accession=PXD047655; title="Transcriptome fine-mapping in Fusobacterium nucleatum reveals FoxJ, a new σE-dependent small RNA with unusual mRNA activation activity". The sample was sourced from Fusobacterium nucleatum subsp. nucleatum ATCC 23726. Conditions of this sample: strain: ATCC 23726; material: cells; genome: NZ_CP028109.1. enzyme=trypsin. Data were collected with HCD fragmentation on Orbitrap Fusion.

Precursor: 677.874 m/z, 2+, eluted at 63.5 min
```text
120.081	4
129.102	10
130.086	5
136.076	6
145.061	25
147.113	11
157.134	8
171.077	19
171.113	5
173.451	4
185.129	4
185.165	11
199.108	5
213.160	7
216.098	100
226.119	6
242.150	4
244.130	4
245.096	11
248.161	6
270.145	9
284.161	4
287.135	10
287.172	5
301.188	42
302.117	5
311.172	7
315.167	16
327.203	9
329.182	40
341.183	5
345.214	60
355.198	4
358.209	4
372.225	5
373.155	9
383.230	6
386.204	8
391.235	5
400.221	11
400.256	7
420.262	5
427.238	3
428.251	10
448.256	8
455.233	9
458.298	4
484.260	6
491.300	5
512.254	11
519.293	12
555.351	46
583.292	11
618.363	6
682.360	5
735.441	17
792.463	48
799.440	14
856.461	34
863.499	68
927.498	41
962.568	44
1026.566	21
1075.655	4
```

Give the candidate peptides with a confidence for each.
{"SGAIVAGPM[Oxidation]PLPTK": "high"}

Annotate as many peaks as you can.
129.10: y1-H2O, 130.09: y1-NH3, 145.06: b2, 147.11: y1, 157.13: int(AI-CO), 171.11: int(VA), 185.13: int(AI), 185.17: int(IV-CO), 199.11: int(PT), 213.16: int(IV), 216.10: b3, 226.12: int(AGP), 242.15: int(GAI), 245.10: int(PM[Oxidation]), 248.16: y2, 301.19: a4, 302.12: int(GPM[Oxidation]), 311.17: b4-H2O, 327.20: y3-H2O, 329.18: b4, 345.21: y3, 373.16: int(AGPM[Oxidation]), 400.22: y7++, 400.26: a5, 428.25: b5, 455.23: int(PM[Oxidation]PL), 458.30: y4, 555.35: y5, 735.44: y7-CH4SO, 792.46: y8-CH4SO, 799.44: y7, 856.46: y8, 863.50: y9-CH4SO, 927.50: y9, 962.57: y10-CH4SO, 1026.57: y10, 1075.66: y11-CH4SO

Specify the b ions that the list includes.
b2, b3, b4 and b5.

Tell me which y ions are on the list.
y1, y2, y3, y4, y5, y7, y8, y9 and y10.

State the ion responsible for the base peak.
Identity of m/z 216.098: b3 - the first 3 residues (SGA), charge 1+.